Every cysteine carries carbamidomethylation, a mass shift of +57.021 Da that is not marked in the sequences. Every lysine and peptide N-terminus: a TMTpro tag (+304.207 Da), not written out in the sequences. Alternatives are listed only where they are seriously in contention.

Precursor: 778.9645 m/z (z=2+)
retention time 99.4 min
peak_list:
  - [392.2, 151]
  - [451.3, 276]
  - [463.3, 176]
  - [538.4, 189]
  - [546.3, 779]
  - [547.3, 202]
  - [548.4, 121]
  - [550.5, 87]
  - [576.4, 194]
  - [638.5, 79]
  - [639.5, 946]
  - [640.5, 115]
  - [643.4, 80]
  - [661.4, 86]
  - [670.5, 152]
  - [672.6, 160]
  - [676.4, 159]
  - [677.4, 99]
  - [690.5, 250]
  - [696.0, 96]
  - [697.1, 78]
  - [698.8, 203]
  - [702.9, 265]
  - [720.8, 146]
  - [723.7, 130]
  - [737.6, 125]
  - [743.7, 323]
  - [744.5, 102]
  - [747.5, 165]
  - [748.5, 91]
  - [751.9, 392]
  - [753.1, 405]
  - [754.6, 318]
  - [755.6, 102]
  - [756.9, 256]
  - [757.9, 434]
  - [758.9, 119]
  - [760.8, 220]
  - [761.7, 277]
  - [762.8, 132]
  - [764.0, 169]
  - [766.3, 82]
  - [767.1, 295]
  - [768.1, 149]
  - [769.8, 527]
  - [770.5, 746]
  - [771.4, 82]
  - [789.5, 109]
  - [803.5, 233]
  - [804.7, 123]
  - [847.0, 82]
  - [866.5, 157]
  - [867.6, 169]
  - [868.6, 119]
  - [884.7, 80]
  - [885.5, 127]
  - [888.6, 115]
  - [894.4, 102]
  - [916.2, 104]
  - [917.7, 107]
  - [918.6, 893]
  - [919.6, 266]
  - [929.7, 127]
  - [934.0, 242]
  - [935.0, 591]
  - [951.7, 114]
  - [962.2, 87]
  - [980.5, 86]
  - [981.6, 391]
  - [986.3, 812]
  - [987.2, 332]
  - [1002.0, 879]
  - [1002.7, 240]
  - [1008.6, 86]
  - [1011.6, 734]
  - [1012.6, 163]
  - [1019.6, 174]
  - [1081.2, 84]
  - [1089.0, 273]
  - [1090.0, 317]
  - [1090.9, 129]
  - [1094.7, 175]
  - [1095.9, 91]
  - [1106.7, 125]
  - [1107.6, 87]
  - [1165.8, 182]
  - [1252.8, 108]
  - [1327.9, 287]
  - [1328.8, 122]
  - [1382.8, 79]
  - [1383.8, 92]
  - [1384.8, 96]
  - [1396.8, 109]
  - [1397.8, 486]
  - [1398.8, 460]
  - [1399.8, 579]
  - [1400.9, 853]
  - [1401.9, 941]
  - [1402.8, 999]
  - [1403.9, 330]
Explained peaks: y1 at 451.3 | y2 at 538.4 | y3 at 639.5 | y4 at 754.6 | y5 at 867.6 | y6 at 981.6 | y7 at 1094.7 | y8 at 1165.8 | b1 at 392.2 | b2 at 463.3 | b3 at 576.4 | b4 at 690.5 | b5 at 803.5 | b6 at 918.6 | b7 at 1019.6 | b8 at 1106.7 | precursor-H2O²⁺ at 769.8 | y3 13C at 640.5 | y4 13C at 755.6 | b5 13C at 804.7 | y5 13C at 868.6 | b6 13C at 919.6 | b8 13C at 1107.6
Assignment: SALNLDTSK (prob. 0.99)
Mods: only the fixed ones
Calculated mass: 1555.9067 Da
Mass error: +5.0 ppm
Intensity explained: 24%
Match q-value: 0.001
Protein: Neuroblast differentiation-associated protein AHNAK (AHNAK, Q09666)
Termini: one end was not made by the enzyme

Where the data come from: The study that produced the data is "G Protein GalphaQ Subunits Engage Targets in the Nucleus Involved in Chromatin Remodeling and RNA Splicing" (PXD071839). organism=Homo sapiens. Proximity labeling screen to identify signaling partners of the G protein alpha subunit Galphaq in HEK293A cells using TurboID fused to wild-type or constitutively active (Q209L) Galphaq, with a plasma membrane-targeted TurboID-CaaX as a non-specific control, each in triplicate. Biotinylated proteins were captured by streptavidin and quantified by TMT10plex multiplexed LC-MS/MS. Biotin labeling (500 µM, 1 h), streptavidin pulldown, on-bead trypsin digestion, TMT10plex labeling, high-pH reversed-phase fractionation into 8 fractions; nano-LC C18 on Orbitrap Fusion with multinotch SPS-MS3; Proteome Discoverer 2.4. The protein sample was treated with trypsin for digestion. The peptide ions were fragmented by CID; the mass spectrometer was Orbitrap Fusion. The fragment scans are low resolution (about ±0.5 m/z).